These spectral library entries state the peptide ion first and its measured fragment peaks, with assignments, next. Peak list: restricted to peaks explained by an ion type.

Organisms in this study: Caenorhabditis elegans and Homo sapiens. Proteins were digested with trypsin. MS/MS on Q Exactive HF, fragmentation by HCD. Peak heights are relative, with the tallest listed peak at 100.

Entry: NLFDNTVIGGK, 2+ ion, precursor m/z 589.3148
* Peak: 84.081 / 21 <imm(K-NH3)>
* Peak: 86.097 / 100 <imm(L/I)>
* Peak: 87.056 / 7 <a1>
* Peak: 88.040 / 12 <imm(D)>
* Peak: 120.081 / 42 <imm(F)>
* Peak: 129.102 / 26 <y1-H2O>
* Peak: 130.087 / 12 <y1-NH3>
* Peak: 143.118 / 7 <int IG-CO>
* Peak: 147.113 / 28 <y1>
* Peak: 171.113 / 12 <int IG>
* Peak: 173.129 / 8 <int TV-CO>
* Peak: 183.113 / 20 <int TV-H2O>
* Peak: 187.108 / 20 <y2-NH3>
* Peak: 200.139 / 70 <a2>
* Peak: 201.124 / 18 <int TV>
* Peak: 204.135 / 6 <y2>
* Peak: 216.098 / 5 <int NT>
* Peak: 228.135 / 14 <b2>
* Peak: 261.156 / 17 <y3>
* Peak: 371.229 / 5 <int TVIG>
* Peak: 374.241 / 17 <y4>
* Peak: 586.263 / 5 <b5-H2O>
* Peak: 688.399 / 5 <y7>
* Peak: 803.429 / 11 <y8>
* Peak: 950.497 / 13 <y9>
Match confidence: confident

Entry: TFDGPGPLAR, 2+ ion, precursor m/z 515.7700
* Peak: 74.061 / 14 <a1>
* Peak: 86.097 / 44 <imm(L/I)>
* Peak: 88.040 / 3 <imm(D)>
* Peak: 120.081 / 24 <imm(F)>
* Peak: 155.082 / 5 <int GP>
* Peak: 158.093 / 4 <y1-NH3>
* Peak: 175.119 / 19 <y1>
* Peak: 221.129 / 100 <a2>
* Peak: 246.156 / 3 <y2>
* Peak: 249.124 / 12 <b2>
* Peak: 263.103 / 5 <int FD>
* Peak: 305.687 / 6 <y6 2+>
* Peak: 364.150 / 4 <b3>
* Peak: 456.294 / 7 <y4>
* Peak: 513.317 / 6 <y5>
* Peak: 610.367 / 17 <y6>
* Peak: 650.367 / 3 <y7-NH3>
* Peak: 667.389 / 42 <y7>
* Peak: 764.402 / 3 <y8-H2O>
* Peak: 782.417 / 34 <y8>
Match confidence: confident

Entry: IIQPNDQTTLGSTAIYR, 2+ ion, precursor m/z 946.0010
* Peak: 136.076 / 28 <imm(Y)>
* Peak: 175.119 / 56 <y1>
* Peak: 199.181 / 71 <a2>
* Peak: 227.176 / 37 <b2>
* Peak: 258.144 / 12 <int LGS>
* Peak: 327.131 / 14 <int PND>
* Peak: 338.179 / 11 <y2>
* Peak: 455.187 / 14 <int QPND>
* Peak: 767.410 / 37 <y7>
* Peak: 768.878 / 15 <y14 2+>
* Peak: 823.906 / 32 <y15-H2O 2+>
* Peak: 880.475 / 24 <y8>
* Peak: 981.527 / 29 <y9>
* Peak: 1082.582 / 23 <y10>
* Peak: 1210.636 / 19 <y11>
* Peak: 1325.669 / 15 <y12>
* Peak: 1536.767 / 100 <y14>
Match confidence: confident